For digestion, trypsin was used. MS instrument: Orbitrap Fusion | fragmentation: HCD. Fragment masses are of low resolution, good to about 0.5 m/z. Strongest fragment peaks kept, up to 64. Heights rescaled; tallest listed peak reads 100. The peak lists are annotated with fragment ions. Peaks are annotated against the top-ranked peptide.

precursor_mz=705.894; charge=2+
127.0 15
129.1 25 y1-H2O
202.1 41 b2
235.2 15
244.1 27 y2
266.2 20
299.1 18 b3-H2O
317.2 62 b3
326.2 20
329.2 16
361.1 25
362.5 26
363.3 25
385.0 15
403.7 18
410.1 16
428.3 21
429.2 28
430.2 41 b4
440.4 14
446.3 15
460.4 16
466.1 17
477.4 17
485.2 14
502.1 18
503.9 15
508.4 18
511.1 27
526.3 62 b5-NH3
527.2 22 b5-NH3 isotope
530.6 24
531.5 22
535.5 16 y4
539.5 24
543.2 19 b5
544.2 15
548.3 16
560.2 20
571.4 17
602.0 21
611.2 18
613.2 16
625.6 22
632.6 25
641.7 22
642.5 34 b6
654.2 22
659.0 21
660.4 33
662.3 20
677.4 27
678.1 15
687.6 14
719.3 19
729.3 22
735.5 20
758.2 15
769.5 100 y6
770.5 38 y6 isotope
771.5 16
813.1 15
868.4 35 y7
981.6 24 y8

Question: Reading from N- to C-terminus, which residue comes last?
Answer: The residue is lysine (K).

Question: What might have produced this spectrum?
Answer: NSDIIVPHKYPK
Certainty: 0.99

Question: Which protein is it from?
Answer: Titin (TTN, Q8WZ42), residues 1592 to 1603.

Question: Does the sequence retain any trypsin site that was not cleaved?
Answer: No cut occurred after K9, so the count is 1.

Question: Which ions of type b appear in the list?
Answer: b2, b3, b4, b5 and b6.

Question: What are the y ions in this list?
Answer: y2, y4, y6, y7 and y8.